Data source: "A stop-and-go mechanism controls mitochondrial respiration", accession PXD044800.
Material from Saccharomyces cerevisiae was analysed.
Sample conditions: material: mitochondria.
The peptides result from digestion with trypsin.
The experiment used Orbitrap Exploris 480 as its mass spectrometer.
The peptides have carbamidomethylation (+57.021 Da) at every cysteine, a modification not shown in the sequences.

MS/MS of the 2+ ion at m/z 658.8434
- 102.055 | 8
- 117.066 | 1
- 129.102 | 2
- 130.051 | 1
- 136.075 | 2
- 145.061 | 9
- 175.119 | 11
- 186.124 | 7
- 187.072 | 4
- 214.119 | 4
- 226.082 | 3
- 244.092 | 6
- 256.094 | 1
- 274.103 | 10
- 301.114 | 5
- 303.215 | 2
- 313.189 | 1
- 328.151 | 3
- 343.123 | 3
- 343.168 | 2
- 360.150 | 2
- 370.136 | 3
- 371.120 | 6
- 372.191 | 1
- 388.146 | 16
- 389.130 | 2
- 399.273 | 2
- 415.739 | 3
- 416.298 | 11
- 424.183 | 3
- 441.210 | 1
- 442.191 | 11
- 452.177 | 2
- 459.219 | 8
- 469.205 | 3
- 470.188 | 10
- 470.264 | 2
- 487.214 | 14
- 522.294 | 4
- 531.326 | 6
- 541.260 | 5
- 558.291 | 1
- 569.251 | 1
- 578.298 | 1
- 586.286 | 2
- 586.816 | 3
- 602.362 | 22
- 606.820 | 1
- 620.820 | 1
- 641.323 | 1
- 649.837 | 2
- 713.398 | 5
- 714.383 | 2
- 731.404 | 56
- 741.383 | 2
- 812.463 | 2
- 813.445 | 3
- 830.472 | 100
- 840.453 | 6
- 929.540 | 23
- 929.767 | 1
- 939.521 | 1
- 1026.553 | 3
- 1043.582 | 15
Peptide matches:
#1 SGENVVEADLKR | 99%
Share of listed intensity explained: 88%; Bond coverage: 10 of 11; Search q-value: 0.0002; From protein: Cytochrome b-c1 complex subunit 2, mitochondrial (QCR2, P07257); Residues: 188-199; Species: Saccharomyces cerevisiae
Fragment matches:
imm(E)	102.055
a2	117.066
b2	145.061
y1	175.119
NV-CO internal	186.124
GE internal	187.072
NV internal	214.119
EN-H2O internal	226.082
EN internal	244.092
b3-H2O	256.094
b3	274.103
GEN internal	301.114
y2	303.215
NVV internal	313.189
a4	360.150
b4-H2O	370.136
b4-NH3	371.120
b4	388.146
y3-NH3	399.273
y7 2+	415.739
y3	416.298
a5	459.219
b5-H2O	469.205
b5-NH3	470.188
b5	487.214
y9 2+	522.294
y4	531.326
a6	558.291
b6-NH3	569.251
y10-NH3 2+	578.298
b6	586.286
y10 2+	586.816
y5	602.362
y11-NH3 2+	606.820
prec-H2O 2+	649.837
y6-H2O	713.398
y6-NH3	714.383
y6	731.404
y7-H2O	812.463
y7-NH3	813.445
y7	830.472
y8	929.540
y9-NH3	1026.553
y9	1043.582